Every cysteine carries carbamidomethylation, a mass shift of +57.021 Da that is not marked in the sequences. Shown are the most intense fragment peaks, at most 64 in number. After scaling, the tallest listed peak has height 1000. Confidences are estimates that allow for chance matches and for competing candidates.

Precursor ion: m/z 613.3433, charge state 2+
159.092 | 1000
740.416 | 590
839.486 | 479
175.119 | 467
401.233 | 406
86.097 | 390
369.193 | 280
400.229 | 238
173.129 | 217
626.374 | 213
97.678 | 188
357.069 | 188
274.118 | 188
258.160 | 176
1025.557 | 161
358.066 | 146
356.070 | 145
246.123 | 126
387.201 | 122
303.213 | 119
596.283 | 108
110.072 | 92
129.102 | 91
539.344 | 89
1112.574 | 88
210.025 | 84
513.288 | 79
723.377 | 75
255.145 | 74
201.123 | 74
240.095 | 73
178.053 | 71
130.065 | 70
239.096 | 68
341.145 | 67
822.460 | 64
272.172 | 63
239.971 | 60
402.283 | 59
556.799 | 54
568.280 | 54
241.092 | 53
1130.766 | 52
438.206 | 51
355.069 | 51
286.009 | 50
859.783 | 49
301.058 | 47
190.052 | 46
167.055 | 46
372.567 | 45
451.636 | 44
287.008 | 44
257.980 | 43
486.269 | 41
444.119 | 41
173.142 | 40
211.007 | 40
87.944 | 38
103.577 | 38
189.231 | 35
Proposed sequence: LSWVNSHVKR, almost certain
Modified residues: none
Monoisotopic mass: 1224.6727 Da
Matched intensity: 61%
Bond coverage: 9 of 9
Protein's organism: Leishmania tarentolae
Observed mass: 1224.672 Da
Identified fragments:
86.097  Imm-L/I
110.072  Imm-H
159.092  Imm-W
173.129  a(2)
175.119  y(1)
201.123  b(2)
246.123  internal SW-CO
274.118  internal SW
303.213  y(2)
369.193  b(3)-H2O
387.201  b(3)
402.283  y(3)
486.269  b(4)
513.288  y(8)++
539.344  y(4)
556.799  y(9)++
626.374  y(5)
723.377  y(6)-NH3
740.416  y(6)
822.460  y(7)-NH3
839.486  y(7)
1025.557  y(8)
1112.574  y(9)

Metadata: The study covers Leishmania tarentolae and Trypanosoma cruzi cruzi. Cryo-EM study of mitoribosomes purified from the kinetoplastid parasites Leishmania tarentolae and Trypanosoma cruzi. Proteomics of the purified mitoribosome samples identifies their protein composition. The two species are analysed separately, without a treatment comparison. Enzyme: trypsin. Acquired on Q Exactive with HCD.